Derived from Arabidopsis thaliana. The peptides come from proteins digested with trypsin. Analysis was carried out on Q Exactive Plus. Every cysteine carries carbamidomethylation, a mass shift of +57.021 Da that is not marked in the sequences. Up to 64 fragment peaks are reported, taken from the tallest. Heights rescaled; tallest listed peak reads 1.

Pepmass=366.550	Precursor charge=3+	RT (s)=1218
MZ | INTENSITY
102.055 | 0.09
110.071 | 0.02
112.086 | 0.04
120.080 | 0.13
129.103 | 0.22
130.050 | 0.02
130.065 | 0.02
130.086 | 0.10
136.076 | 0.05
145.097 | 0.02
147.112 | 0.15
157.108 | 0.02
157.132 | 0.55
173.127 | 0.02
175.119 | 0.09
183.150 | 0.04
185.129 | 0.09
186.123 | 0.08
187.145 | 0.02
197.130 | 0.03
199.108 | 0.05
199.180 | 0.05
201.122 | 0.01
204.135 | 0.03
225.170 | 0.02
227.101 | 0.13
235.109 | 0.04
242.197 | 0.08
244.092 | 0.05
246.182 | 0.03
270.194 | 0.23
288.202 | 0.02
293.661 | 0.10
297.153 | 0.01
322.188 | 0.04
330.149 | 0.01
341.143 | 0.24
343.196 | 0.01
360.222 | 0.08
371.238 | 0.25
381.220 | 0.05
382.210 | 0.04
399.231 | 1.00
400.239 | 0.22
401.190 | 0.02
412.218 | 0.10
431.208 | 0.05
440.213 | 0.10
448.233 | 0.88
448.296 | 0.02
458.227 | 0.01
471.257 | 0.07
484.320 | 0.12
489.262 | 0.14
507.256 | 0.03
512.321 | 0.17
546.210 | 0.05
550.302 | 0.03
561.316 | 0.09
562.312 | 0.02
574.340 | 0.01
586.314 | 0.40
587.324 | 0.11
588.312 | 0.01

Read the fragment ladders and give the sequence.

A precursor at m/z 366.550 with charge 3+ means a neutral mass of 1096.628 Da.

y series, reading in from the C-terminus, initial value water plus a proton (19.018):
y1 147.112: +128.094 = K
y2 246.182: +99.070 = V
y3 360.222: +114.040 = N
y4 489.262: +129.040 = E
y5 586.314: +97.052 = P
Last y ion to whole peptide (MH+): 511.32 = residues not identified by this step

Start at 1.007 (a proton) and follow the b series from the N-terminus:
b2 270.194: +269.187 = a gap that may be L/I + R (this step gives no order)
b3 399.231: +129.037 = E
b4 512.321: +113.090 = L/I

These steps get as far as <gap 269.187>ELPENVK, leaving the gaps open. Mass does not tell L from I, so L stands for either.

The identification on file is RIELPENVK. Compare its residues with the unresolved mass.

269.187: RI, 269.185 by calculation
Peptide mass: 1096.624 Da (calculated).

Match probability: 99%
Assigned peaks: 399.231 = b3, 586.314 = y5, 371.238 = a3, 341.143 = int(PEN), 270.194 = b2, 129.103 = y1-H2O, 512.321 = b4, 147.112 = y1, 489.262 = y4, 227.101 = int(PE), 484.320 = a4, 130.086 = y1-NH3, 293.661 = y5 2+, 440.213 = int(PENV), 102.055 = imm. E, 360.222 = y3, 242.197 = a2, 471.257 = y4-H2O, 199.108 = int(PE-CO), 244.092 = int(EN), 381.220 = b3-H2O, 112.086 = imm. R-NH3, 382.210 = b3-NH3, 246.182 = y2, 343.196 = y3-NH3